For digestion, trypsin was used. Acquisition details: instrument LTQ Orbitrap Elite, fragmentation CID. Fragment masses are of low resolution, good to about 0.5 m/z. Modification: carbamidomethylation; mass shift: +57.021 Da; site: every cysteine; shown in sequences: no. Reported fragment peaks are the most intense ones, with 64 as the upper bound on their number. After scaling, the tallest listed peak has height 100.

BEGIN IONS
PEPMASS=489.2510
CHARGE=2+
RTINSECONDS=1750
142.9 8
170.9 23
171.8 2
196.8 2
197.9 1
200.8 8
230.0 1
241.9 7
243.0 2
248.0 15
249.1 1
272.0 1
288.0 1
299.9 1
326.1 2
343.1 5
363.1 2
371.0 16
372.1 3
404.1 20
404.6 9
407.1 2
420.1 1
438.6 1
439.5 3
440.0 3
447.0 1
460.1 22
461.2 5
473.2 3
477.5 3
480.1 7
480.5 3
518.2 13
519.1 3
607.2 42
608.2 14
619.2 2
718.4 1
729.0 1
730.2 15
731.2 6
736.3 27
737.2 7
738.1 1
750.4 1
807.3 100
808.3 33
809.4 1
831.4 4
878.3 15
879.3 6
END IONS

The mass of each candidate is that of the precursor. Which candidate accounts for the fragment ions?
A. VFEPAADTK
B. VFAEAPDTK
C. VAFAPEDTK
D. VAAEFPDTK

It's D: VAAEFPDTK.

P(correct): 99%
Interpreted peaks:
mz,ion
807.3,y7
607.2,y5
808.3,y7 13C
736.3,y6
170.9,b2
460.1,y4
404.1,y7²⁺
371.0,b4
248.0,y2
878.3,y8
730.2,b7
608.2,y5 13C
518.2,b5
142.9,a2
241.9,b3
737.2,y6 13C
480.1,precursor-H2O²⁺
731.2,b7 13C
879.3,y8 13C
343.1,a4
461.2,y4 13C
831.4,b8
439.5,y8²⁺
372.1,b4 13C
519.1,b5 13C